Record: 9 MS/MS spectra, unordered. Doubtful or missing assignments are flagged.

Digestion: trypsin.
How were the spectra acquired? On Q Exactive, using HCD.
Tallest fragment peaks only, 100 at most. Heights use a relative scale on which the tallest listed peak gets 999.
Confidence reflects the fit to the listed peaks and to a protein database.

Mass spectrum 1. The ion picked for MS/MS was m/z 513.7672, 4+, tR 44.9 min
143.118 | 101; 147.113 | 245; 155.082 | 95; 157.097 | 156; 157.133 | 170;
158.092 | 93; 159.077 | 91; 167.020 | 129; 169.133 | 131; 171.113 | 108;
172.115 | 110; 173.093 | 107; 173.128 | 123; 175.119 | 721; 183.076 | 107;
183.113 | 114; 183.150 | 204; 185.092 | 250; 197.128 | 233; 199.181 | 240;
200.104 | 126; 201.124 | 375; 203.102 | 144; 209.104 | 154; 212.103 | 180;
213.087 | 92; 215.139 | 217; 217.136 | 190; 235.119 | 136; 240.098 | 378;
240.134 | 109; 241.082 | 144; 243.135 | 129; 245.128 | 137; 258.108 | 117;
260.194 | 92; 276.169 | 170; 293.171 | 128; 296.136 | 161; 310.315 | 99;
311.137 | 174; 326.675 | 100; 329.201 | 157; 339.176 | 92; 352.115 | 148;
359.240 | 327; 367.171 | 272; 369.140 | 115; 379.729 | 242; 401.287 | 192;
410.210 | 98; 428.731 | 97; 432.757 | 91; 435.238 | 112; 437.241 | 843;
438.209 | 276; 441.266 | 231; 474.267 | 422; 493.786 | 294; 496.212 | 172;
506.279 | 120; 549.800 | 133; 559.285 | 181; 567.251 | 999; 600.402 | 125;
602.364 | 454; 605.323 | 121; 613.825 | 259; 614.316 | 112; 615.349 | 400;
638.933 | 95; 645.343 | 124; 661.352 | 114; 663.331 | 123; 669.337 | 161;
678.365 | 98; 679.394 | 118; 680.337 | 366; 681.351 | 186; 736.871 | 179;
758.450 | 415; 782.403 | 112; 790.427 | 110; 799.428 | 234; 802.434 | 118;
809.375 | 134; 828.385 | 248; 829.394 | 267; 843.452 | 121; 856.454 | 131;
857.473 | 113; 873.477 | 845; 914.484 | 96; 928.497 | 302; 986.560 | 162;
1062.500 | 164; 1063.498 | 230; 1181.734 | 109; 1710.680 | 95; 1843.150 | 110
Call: ASAHAEIEQELN[+0.9840]GVKDALR [fairly high]
Formula: C86H142N26O32 | Cleavages seen: 13 of 18 | Stretches of unproven order: A1-S2, A3-H4, Q9-E10, G13-V14, A17-L18
Peak annotations: 567.25 b6, 873.48 y8, 437.24 y8 2+, 175.12 y1, 602.36 y5, 474.27 y4, 758.45 y7, 240.10 EQ-H2O internal, 680.34 b7, 359.24 y3, 493.79 y9 2+, 438.21 b5, 367.17 b4, 613.83 y11-NH3 2+, 379.73 y7 2+, 215.14 EI-CO internal, 212.10 b3-H2O, 986.56 y9, 296.14 SAH internal, 157.10 GV internal, 209.10 AH internal, 809.38 b8, 549.80 y10-NH3 2+, 856.45 y8-NH3, 243.14 EI internal, 293.17 y5-NH3 2+, 258.11 EQ internal, 428.73 y8-NH3 2+, 158.09 y1-NH3, 339.18 a4, 159.08 b2

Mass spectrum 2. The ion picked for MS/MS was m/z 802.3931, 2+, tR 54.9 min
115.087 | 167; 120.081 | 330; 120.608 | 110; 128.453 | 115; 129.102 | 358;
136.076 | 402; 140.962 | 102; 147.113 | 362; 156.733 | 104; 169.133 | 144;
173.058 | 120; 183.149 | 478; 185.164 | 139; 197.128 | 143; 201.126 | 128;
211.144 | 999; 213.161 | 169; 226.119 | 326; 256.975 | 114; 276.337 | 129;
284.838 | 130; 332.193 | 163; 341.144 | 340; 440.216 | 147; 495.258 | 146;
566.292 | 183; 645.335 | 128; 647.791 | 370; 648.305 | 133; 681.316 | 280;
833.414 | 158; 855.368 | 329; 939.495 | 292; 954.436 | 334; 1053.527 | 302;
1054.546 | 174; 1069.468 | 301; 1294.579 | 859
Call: LPVPQDVC[+71.0371]DAYGGAK [fairly high]
Formula: C70H110N18O23S | Cleavages seen: 10 of 14 | Stretches of unproven order: L1-P2, P4-Q5, G12-A14
Peak annotations: 211.14 b2, 1294.58 y12, 183.15 a2, 136.08 imm(Y), 647.79 y12 2+, 147.11 y1, 129.10 y1-H2O, 341.14 PQD internal, 954.44 y9, 855.37 y8, 226.12 PQ internal, 1069.47 y10, 681.32 y7, 566.29 y6, 332.19 y4, 440.22 VPQD internal, 495.26 y5, 169.13 PV-CO internal, 197.13 PV internal, 201.13 y2-NH3

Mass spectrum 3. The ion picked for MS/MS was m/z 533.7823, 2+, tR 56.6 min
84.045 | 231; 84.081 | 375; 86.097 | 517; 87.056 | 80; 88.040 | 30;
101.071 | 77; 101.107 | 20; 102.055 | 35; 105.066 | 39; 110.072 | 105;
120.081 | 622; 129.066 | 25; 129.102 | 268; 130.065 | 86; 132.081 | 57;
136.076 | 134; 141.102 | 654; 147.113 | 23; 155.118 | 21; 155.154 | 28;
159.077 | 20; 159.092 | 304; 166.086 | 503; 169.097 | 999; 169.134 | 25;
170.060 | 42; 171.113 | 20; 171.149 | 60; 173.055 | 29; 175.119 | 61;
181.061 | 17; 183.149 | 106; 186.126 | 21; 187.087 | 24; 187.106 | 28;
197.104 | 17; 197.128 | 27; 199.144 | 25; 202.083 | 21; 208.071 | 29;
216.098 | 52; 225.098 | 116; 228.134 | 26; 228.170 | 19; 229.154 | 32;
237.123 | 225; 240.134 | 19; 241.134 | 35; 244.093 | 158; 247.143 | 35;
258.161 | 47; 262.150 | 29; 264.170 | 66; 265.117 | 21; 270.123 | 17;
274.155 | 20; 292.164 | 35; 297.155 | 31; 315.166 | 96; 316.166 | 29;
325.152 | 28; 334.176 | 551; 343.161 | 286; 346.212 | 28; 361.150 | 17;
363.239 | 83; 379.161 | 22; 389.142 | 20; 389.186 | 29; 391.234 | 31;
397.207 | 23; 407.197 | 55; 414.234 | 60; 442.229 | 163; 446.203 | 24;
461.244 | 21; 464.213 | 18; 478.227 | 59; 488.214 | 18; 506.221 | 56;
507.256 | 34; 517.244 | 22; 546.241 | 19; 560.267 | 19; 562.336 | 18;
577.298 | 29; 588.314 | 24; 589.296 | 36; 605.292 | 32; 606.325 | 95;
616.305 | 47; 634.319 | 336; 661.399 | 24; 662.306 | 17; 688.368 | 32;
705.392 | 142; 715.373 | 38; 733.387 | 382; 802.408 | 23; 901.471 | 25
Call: KYN[+0.9840]GAVVPAF [high]
Formula: C51H75N11O14 | Cleavages seen: 6 of 9 | Stretches of unproven order: K1-Y2, N3-G4, A5-V6
Peak annotations: 120.08 imm(F), 334.18 y3, 166.09 y1, 733.39 b7, 84.08 imm(K-NH3), 634.32 b6, 343.16 N[+0.9840]GAV internal, 237.12 y2, 244.09 N[+0.9840]GA internal, 705.39 a7, 136.08 imm(Y), 606.33 a6, 264.17 a2, 616.31 b6-H2O, 715.37 b7-H2O, 292.16 b2, 389.19 b3-H2O, 316.17 y3-H2O, 228.13 GAV internal, 901.47 b9, 446.20 b4-H2O, 517.24 b5-H2O, 274.16 b2-H2O, 101.11 a1, 464.21 b4

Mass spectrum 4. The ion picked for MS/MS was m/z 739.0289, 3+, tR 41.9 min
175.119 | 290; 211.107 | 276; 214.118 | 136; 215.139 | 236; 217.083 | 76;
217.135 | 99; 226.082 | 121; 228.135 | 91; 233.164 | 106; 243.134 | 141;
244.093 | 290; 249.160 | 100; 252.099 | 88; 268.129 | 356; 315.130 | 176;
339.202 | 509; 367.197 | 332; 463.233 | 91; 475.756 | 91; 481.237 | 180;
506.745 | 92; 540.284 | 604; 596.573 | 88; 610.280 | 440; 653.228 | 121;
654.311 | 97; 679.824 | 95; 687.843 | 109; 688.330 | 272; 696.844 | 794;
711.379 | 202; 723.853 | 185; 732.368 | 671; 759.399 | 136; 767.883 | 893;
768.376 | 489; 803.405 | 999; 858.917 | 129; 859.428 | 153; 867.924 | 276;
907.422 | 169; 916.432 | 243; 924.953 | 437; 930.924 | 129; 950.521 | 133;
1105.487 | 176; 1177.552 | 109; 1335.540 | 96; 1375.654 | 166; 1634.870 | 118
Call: LN[-17.0265]GVNEAAAPTDEEKAQYRR [medium]
Peak annotations: 803.41 y14 2+, 767.88 y13 2+, 696.84 y11 2+, 732.37 y12 2+, 540.28 y8 2+, 339.20 a4, 610.28 b6, 924.95 y16 2+, 268.13 b3, 367.20 b4, 244.09 NE internal, 175.12 y1, 211.11 b2, 867.92 y15 2+, 688.33 y11-NH3 2+, 916.43 y16-NH3 2+, 723.85 y12-NH3 2+, 481.24 b5, 315.13 NEA internal, 1375.65 y11-NH3, 214.12 VN internal, 950.52 y7, 858.92 y15-H2O 2+, 226.08 NE-H2O internal, 1177.55 y9-NH3, 687.84 y11-H2O 2+, 463.23 b5-H2O, 475.76 y7 2+, 217.08 TD internal

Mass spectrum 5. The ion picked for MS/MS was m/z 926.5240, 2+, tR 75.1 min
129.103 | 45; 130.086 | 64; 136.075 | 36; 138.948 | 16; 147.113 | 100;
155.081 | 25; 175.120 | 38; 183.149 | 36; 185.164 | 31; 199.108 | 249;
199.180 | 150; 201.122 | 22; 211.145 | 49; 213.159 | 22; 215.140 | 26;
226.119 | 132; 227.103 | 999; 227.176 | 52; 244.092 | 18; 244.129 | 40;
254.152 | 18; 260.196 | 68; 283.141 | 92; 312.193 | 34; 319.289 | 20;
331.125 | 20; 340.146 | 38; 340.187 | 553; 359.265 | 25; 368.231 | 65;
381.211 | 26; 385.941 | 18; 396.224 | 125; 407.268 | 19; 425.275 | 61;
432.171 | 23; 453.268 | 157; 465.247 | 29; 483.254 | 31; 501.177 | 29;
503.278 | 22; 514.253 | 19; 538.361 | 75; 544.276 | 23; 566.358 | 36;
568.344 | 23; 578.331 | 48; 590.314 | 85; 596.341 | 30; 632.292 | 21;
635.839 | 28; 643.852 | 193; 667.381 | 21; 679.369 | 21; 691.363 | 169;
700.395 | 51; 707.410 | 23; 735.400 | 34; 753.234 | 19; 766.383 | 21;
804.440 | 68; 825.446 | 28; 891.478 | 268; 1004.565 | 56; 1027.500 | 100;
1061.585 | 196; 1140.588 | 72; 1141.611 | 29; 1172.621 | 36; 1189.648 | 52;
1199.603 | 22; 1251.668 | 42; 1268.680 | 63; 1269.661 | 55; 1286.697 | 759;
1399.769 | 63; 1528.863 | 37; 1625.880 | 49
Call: unassigned

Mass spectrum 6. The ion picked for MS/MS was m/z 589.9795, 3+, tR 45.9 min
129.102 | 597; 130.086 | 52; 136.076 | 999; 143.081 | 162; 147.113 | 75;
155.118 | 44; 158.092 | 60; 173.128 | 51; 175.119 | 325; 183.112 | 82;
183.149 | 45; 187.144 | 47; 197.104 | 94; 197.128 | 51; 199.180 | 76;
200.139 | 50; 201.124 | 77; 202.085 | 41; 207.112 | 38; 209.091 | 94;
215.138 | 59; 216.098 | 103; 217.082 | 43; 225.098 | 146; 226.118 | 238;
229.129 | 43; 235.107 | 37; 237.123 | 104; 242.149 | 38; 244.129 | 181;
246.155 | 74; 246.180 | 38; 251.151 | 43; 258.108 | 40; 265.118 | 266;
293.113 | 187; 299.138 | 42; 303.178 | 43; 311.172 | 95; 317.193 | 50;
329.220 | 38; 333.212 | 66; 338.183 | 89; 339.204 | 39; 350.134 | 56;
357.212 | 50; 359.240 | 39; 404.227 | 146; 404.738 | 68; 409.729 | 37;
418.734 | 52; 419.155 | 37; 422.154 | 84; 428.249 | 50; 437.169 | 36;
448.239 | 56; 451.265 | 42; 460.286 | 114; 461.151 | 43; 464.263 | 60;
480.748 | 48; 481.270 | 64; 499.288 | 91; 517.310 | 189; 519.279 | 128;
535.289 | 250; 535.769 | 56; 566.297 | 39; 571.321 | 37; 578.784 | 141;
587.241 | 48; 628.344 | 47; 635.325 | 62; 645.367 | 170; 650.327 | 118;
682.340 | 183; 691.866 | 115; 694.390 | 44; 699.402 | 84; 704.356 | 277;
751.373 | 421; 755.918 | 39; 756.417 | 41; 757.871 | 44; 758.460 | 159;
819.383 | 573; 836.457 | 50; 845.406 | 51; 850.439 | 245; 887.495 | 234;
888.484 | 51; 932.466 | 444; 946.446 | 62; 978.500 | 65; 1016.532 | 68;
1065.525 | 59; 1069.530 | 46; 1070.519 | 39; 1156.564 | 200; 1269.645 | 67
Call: no reliable match

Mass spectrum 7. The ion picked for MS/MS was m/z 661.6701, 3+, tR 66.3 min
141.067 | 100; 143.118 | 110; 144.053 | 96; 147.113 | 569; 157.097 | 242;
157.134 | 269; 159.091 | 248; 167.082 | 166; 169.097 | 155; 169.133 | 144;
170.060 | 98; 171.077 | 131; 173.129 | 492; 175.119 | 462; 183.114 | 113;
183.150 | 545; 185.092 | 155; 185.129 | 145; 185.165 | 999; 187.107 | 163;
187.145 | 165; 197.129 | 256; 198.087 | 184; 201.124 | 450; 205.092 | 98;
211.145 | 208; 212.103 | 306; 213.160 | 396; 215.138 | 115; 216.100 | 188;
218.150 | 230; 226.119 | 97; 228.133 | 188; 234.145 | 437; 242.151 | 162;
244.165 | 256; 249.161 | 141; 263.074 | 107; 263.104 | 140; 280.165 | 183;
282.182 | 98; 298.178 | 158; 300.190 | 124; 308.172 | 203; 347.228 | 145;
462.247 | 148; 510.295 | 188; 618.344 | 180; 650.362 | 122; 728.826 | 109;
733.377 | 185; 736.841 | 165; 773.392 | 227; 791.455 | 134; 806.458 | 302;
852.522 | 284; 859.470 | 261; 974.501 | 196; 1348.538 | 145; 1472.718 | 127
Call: VLSPLWDM[+15.9949]YKDGVDISK via the M+1 peak [fairly high] / VLSPLW[+15.9949]DMYKDGVDISK via the M+1 peak [very low]
Formula: C90H140N20O28S | Cleavages seen: 8 of 16 | Stretches of unproven order: V1-L2, P4-L5, W6-K10, G12-D14
Peak annotations for the first candidate: 185.17 a2, 147.11 y1, 234.15 y2, 213.16 b2, 159.09 imm(W), 733.38 y7, 280.17 LSP-H2O internal, 618.34 y6, 736.84 y12 2+, 298.18 LSP internal, 347.23 y3, 300.19 b3, 282.18 b3-H2O

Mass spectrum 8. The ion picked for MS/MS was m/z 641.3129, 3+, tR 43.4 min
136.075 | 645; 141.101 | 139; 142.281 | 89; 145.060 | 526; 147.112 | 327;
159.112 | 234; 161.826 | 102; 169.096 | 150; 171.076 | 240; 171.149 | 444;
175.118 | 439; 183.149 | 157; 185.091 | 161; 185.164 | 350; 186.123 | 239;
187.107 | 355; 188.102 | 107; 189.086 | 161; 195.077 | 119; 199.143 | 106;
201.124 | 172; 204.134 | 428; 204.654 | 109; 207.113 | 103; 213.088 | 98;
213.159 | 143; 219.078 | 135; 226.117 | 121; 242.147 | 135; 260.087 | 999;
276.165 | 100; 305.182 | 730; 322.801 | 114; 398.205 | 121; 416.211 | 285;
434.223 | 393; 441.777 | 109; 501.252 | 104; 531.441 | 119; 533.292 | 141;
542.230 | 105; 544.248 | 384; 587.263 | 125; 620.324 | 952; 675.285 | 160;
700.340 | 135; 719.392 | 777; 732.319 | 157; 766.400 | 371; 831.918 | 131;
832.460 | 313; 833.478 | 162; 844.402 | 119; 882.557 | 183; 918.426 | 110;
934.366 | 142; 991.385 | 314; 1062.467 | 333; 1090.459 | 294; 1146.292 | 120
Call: SGDMSGRQN[+0.9840]GVLVSVETGK [fairly high]
Formula: C77H132N24O31S | Cleavages seen: 13 of 18 | Stretches of unproven order: S1-G2, S5-N9
Peak annotations: 260.09 b3, 620.32 y6, 719.39 y7, 305.18 y3, 145.06 b2, 204.13 y2, 434.22 y4, 766.40 y15 2+, 187.11 y2-NH3, 185.16 VL-CO internal, 1062.47 a11, 147.11 y1, 991.39 b10, 1090.46 b11, 416.21 y4-H2O, 186.12 y2-H2O, 213.16 VL internal, 934.37 b9, 533.29 y5, 219.08 MS internal, 831.92 y16 2+

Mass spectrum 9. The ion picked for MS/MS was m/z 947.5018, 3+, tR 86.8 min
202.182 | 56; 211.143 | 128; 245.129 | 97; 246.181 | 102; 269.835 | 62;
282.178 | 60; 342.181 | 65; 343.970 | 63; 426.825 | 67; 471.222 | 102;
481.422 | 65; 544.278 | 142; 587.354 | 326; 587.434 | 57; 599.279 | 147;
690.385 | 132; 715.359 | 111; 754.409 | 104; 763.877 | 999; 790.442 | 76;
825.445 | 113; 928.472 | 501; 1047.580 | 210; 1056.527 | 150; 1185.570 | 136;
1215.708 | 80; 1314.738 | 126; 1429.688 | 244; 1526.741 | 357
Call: VKIDYAPLFPAVPPFEQPEDAELVR [fairly high]
Formula: C134H202N30O38 | Cleavages seen: 8 of 24 | Stretches of unproven order: V1-A6, P7-F9, P10-V12, P14-F15, P18-D20, A21-R25
Peak annotations: 763.88 y13 2+, 928.47 y8, 1526.74 y13, 587.35 y5, 1429.69 y12, 1047.58 b9, 1056.53 y9, 599.28 PPFEQ internal, 1185.57 y10, 690.39 b6, 211.14 b2-NH3, 1314.74 b12, 471.22 PPFE internal, 245.13 FP internal, 342.18 PPF internal, 282.18 APL internal